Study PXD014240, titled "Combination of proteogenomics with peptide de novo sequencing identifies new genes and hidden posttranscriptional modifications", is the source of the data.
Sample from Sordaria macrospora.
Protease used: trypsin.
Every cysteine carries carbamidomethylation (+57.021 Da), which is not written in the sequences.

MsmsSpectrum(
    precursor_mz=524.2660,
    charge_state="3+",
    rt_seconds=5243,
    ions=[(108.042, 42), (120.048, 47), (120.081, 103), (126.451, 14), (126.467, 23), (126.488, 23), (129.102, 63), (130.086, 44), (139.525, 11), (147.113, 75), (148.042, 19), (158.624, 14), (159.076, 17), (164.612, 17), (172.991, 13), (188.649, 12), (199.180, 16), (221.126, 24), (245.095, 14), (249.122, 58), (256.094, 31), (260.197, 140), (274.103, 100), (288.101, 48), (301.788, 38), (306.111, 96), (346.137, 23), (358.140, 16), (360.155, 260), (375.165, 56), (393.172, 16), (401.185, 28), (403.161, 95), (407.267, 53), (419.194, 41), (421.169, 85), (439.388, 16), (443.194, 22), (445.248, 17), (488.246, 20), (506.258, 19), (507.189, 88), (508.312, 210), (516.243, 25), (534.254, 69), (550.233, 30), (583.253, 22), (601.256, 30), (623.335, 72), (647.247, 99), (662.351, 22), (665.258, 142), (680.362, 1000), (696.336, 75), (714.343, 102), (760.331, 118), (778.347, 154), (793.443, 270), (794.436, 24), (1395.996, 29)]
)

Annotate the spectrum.
m/z 147.113: y1 +K
m/z 260.197: y2 +L
m/z 407.267: y3 +F
m/z 508.312: y4 +T
m/z 623.335: y5 +D
m/z 680.362: y6 +G
m/z 793.443: y7 +L
m/z 159.076: b2 +GT
m/z 306.111: b3 +M(+15.99)
m/z 403.161: b4 +P
m/z 550.233: b5 +F
m/z 665.258: b6 +D
m/z 778.347: b7 +I
m/z 129.102: y1-18
m/z 130.086: y1-17
m/z 662.351: y6-18
m/z 288.101: b3-18
m/z 647.247: b6-18
m/z 714.343: b7-64
m/z 760.331: b7-18
m/z 221.126: int TF-28
m/z 245.095: int M(+15.99)P
m/z 249.122: int TF
m/z 256.094: int GDT-18
m/z 274.103: int GDT
m/z 360.155: int PFD
m/z 421.169: int GDTF
m/z 507.189: int M(+15.99)PFD
m/z 120.081: F immonium

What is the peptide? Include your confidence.
GTM(+15.99)PFDILGDTFLK
Posterior probability: 99%

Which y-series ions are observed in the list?
y1, y2, y3, y4, y5, y6 and y7.

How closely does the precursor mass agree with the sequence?
The calculated value is m/z 524.2656, and the resulting error is +0.8 ppm.

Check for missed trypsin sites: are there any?
Missed sites: 0.